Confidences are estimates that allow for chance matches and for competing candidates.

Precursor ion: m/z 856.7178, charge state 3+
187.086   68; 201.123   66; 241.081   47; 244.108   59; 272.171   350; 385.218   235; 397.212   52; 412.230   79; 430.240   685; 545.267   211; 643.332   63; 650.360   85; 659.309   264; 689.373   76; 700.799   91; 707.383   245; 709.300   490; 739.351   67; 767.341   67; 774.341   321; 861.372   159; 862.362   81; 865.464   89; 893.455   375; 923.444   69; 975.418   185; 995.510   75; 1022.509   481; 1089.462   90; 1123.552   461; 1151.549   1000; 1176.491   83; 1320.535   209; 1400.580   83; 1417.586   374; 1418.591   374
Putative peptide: EVRPPAGWEEPGSSNNSDNN(+0.98)GTPR
Est. probability: 99%
Mods: deamidation on N20; Mass error: +1.7 ppm; Bonds covered: 16 of 23; Order not shown by the fragments: E1-R3, P4-A6, G12-S13, G21-T22, P23-R24
Ion assignments: a2 = 201.123, GW internal = 244.108, y2 = 272.171, b3 = 385.218, y4-H2O = 412.230, y4 = 430.240, y5 = 545.267, b6 = 650.360, y6 = 659.309, b7-H2O = 689.373, y14-NH3++ = 700.799, b7 = 707.383, y14++ = 709.300, y7 = 774.341, y8 = 861.372, a8 = 865.464, b8 = 893.455, y9 = 975.418, b9 = 1022.509, y10 = 1089.462, a10 = 1123.552, b10 = 1151.549, y11 = 1176.491, y13 = 1320.535, y14-NH3 = 1400.580, y14 = 1417.586, y14 M+1 = 1418.591

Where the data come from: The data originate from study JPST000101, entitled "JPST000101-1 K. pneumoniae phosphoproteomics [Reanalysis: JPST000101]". Taxonomy: Klebsiella pneumoniae. Sample details: extract: phosphopeptide enrichment. Digest: trypsin. The mass spectrometer used for acquisition was TripleTOF 5600.